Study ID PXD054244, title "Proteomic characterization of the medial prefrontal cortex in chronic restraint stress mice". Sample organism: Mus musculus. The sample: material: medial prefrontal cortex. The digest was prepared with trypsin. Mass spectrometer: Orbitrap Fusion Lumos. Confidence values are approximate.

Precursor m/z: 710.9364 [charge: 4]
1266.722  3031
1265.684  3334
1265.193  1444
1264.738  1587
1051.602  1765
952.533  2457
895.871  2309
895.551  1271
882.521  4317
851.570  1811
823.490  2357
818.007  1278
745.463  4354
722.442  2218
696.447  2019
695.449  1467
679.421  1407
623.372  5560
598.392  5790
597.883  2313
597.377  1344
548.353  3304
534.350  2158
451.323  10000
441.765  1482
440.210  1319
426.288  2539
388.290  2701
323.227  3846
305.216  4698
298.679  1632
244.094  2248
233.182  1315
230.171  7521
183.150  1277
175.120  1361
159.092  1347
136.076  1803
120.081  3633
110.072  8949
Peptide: (+304.21)-K(+304.21)NPFVYK(+304.21)VETVGDK(+304.21) - 0.99
PTMs: a TMTpro tag on the N-terminus, a TMTpro tag on K1, a TMTpro tag on K7 and a TMTpro tag on K14; Monoisotopic mass: 2839.6954 Da; Mass error: +7.4 ppm; Protein: Guanylate cyclase soluble subunit beta-1 (Gucy1b1, O54865); Measured neutral mass: 2839.716 Da
Peak labels:
451.32	y1
623.37	y3
305.22	whole tag
120.08	immonium F
548.35	b4^2+
426.29	b2^2+
952.53	y6
823.49	y5
597.88	b5^2+
722.44	y4
851.57	b2
136.08	immonium Y
1051.60	y7
695.45	internal VYK(+304.21)
679.42	b6^2+
597.38	b7^3+